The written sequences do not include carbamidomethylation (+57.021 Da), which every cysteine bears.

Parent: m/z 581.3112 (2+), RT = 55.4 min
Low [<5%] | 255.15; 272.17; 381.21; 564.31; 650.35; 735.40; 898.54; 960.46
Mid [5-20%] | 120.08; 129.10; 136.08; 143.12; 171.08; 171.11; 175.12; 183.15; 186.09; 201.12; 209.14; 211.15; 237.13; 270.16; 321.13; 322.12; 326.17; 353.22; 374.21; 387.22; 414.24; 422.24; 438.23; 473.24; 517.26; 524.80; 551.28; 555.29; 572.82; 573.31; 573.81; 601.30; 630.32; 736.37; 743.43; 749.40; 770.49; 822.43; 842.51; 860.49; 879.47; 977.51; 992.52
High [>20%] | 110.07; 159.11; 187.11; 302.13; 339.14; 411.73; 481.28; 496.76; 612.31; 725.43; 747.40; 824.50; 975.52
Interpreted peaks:
- immonium F, 120.08
- y(1)-H2O, 129.10
- a(2), 159.11
- b(2), 187.11
- b(3), 302.13
- int DIP, 326.17
- y(6)^2+, 374.21
- y(3), 422.24
- int PVEF, 473.24
- y(4), 551.28
- int PVEFQ, 601.30
- y(5), 650.35
- y(6), 747.40
- y(7), 860.49
- y(8), 975.52
Plausible peptides: {"SVDIPVEFQK": "99%"}
Chemical formula: C53H84N12O17; Precursor error: +0.1 ppm; Share of listed intensity explained: 33%; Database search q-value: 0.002; Source protein: Secretory carrier-associated membrane protein 1 (Scamp1, P56603); Species: Rattus norvegicus; Termini: one end was not made by the enzyme

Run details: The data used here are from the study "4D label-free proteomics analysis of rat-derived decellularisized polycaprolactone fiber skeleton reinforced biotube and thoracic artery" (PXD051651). The sample originates from Rattus norvegicus. The sample: material: decellularized polycaprolactone fiber reinforced biotube. Protease: trypsin. MS/MS on Orbitrap Fusion, fragmentation by HCD.